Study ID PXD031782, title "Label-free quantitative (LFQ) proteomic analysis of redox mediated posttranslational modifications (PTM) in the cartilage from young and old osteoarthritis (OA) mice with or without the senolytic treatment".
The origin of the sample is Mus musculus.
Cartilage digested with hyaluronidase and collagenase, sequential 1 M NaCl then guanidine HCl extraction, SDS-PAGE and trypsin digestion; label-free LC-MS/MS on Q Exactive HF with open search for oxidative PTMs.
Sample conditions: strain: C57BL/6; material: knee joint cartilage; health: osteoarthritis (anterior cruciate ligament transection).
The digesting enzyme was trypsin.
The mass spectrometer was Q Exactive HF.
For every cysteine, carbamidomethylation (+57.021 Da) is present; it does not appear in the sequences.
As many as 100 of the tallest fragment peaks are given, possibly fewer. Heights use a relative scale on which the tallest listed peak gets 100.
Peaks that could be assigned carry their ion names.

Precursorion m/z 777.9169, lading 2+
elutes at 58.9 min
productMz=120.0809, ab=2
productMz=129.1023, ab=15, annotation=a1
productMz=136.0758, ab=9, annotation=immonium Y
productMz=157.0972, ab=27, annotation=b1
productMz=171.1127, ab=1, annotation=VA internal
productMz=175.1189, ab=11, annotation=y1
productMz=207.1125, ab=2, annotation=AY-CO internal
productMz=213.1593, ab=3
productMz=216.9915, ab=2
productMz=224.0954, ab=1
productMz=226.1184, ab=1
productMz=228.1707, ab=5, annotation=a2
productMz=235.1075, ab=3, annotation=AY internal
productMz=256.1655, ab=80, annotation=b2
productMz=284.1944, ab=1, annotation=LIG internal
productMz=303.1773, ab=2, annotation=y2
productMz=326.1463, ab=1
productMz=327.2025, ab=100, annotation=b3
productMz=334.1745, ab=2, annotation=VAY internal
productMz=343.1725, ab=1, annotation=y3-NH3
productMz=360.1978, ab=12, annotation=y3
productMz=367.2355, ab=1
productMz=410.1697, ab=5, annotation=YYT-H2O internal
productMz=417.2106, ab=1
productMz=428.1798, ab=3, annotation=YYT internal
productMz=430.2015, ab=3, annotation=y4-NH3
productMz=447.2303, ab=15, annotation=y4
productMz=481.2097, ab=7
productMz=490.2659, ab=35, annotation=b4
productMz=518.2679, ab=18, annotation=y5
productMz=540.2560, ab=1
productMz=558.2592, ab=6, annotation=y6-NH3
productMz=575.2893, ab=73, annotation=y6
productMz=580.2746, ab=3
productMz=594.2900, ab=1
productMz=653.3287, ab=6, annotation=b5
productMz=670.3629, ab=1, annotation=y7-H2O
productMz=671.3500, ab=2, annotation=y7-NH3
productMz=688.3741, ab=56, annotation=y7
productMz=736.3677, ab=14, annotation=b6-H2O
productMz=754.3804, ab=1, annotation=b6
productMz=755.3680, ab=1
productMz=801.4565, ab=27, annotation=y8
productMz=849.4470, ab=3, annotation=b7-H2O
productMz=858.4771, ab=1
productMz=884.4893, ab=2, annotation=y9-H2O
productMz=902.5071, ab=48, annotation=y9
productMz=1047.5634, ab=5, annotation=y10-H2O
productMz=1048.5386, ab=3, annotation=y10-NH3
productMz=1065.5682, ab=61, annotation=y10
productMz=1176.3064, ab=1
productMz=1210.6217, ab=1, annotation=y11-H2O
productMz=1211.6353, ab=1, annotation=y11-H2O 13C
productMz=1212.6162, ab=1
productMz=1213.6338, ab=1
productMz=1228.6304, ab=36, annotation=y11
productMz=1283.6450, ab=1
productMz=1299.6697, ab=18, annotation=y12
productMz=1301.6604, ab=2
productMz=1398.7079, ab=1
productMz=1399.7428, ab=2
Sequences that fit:
1. (carb)-LVAYYTLIGASGQR | 90%
Modified residues: carbamylation on the N-terminus
Monoisotopic mass: 1553.8202 Da
Intensity explained: 95%
Bonds covered: 13 of 13
Protein: Complement C3 (C3, P01027)
Residues the ladder does not order: none